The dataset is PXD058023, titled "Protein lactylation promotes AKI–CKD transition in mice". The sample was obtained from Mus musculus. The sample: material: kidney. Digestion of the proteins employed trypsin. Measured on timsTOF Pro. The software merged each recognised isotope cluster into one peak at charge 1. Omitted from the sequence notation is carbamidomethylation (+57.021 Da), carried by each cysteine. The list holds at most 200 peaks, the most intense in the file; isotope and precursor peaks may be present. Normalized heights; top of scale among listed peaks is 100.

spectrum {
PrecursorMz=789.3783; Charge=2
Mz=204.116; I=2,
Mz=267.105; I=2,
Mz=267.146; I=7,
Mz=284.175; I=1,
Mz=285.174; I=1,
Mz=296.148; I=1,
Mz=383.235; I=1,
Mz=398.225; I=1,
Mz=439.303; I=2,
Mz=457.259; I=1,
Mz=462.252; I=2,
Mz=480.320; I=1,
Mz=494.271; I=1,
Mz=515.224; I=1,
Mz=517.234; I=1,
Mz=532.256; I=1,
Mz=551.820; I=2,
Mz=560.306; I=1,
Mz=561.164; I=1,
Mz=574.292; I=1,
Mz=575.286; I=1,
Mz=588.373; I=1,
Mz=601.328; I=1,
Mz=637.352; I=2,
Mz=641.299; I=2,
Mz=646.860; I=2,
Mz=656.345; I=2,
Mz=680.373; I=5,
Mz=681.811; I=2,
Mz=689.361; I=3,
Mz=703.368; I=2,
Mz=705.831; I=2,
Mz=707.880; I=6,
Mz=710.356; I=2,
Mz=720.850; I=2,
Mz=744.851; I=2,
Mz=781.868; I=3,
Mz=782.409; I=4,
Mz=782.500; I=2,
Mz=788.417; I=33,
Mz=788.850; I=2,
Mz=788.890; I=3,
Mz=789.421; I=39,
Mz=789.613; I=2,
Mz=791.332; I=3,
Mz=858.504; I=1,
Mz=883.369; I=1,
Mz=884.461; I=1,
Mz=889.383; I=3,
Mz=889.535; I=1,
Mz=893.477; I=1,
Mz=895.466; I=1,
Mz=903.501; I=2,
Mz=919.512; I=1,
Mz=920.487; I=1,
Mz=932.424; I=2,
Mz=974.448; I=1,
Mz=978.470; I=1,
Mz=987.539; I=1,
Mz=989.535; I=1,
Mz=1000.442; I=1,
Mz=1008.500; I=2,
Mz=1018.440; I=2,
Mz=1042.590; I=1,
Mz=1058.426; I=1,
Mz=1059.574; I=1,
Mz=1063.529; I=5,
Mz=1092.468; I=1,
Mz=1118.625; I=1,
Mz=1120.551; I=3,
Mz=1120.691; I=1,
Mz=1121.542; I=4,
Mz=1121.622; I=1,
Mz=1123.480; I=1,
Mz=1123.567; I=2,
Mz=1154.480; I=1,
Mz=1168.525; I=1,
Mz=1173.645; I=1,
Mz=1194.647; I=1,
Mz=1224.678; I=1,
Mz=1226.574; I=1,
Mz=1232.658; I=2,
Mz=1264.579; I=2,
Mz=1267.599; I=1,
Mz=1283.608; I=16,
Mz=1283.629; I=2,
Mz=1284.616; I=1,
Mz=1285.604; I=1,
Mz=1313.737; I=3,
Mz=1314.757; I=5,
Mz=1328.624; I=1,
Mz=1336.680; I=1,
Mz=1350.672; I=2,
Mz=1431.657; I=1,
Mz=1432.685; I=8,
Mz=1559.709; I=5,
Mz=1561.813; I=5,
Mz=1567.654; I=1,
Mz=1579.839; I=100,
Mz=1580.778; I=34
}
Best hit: FFYGCK[hydroxyisobutyryl]EYLHK
Estimated confidence: about even, 40%
Alternative assignments: something else (about even, 60%)
Precursor neutral mass: 1576.742 Da
What each peak is:
mz,ion
267.146,a2+
284.175,y2+
515.224,b4+
689.361,y5+
889.383,b6+
903.501,y6+
1000.442,b7-H2O+
1018.440,b7+
1063.529,y7+
1120.551,y8+
1283.608,y9+
1284.616,y9+ iso1
1431.657,b10+